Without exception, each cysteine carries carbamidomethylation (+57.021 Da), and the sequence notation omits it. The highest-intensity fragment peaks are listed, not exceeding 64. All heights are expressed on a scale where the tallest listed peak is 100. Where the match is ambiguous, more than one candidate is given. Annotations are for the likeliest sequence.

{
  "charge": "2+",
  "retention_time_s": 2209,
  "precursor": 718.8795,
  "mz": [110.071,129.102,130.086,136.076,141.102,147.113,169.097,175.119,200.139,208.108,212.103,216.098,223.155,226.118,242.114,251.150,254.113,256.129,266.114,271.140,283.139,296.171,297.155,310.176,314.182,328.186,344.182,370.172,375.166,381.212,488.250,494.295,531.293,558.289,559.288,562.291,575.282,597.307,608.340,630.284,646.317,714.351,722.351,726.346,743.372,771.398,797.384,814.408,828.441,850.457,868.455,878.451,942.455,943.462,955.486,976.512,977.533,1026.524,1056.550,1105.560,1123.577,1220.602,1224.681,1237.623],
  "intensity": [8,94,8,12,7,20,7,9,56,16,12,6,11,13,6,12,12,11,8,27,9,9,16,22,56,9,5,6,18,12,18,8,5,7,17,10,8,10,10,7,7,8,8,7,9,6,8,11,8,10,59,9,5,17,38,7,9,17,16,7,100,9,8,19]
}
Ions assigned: 147.113 [y1+ +K], 310.176 [y2+ +Y], 381.212 [y3+ +A], 494.295 [y4+ +L], 608.340 [y5+ +N], 771.398 [y6+ +Y], 868.455 [y7+ +P], 955.486 [y8+ +S], 1026.524 [y9+ +A], 1123.577 [y10+ +P], 562.291 [y10++], 1237.623 [y11+ +N], 200.139 [b2+ +AK], 314.182 [b3+ +N], 943.462 [b9+], 1056.550 [b10+ +L], 129.102 [y1-H2O+], 130.086 [y1-NH3+], 1105.560 [y10-H2O+], 1220.602 [y11-NH3+], 296.171 [b3-H2O+], 297.155 [b3-NH3+], 141.102 [int PA-CO], 169.097 [int PA], 212.103 [int NP], 256.129 [int PAS], 283.139 [int NPA], 370.172 [int NPAS], 375.166 [int PYN], 488.250 [int PYNL], 559.288 [int PYNLA], 630.284 [int PASPYN], 722.351 [int PYNLAY], 136.076 [immonium Y]
Top hit: AKNPASPYNLAYK (prob. 99%)
Chemical formula: C66H101N17O19 | Precursor error: -1.1 ppm | Matched intensity: 73% | Bonds covered: 11 of 12 | Protein: Renin receptor (ATP6AP2, O75787) | Species: Homo sapiens | Measured neutral mass: 1435.744 Da | Residues whose order the peaks leave open: A1-K2

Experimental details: The sample comes from Homo sapiens. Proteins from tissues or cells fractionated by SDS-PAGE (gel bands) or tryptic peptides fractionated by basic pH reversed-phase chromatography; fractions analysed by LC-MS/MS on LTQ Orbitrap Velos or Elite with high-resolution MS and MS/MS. Sample conditions: clinical group: histologically normal; time: adult; material: retina; extract: basic reversed-phase peptide fractionation; method: basic reversed-phase fractionation, LTQ Orbitrap Elite; fraction: 06. MS/MS fragmentation: HCD.